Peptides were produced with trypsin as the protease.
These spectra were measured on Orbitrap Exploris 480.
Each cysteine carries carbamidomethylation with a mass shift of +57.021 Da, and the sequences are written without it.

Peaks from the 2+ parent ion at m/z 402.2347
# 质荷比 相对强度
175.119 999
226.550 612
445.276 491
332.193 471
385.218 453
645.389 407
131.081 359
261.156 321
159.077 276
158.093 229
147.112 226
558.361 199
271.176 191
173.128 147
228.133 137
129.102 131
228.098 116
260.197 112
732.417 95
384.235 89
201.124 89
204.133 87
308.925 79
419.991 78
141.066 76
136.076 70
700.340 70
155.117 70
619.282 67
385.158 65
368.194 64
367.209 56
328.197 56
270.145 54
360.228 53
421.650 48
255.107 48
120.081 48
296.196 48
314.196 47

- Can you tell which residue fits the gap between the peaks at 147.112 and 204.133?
  That is a gap of 57.021, so it matches glycine (G) (residue mass 57.021).

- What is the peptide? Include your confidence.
  ASSLLAGGK
Probability correct: 99%
Runners-up: none

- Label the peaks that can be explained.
  129.102 y_1-H2O | 131.081 a_2 | 141.066 b_2-H2O | 147.112 y_1 | 159.077 b_2 | 173.128 int. SL-CO | 201.124 int. SL | 204.133 y_2 | 228.098 b_3-H2O | 261.156 y_3 | 271.176 y_6-NH3^2 | 314.196 y_7-H2O^2 | 332.193 y_4 | 445.276 y_5 | 558.361 y_6 | 645.389 y_7 | 732.417 y_8

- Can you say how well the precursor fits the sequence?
  The mass error is 0.0 ppm, as the calculated m/z is 402.2347.

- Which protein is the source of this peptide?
  Rhamnogalacturonase A/B/Epimerase-like pectate lyase domain-containing protein (FOMPIDRAFT_68535, S8G7F5, Fomitopsis schrenkii), residues 350 to 358.

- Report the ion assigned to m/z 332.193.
  At m/z 332.193: y_4, corresponding to the last 4 residues (AGGK), charge 1+.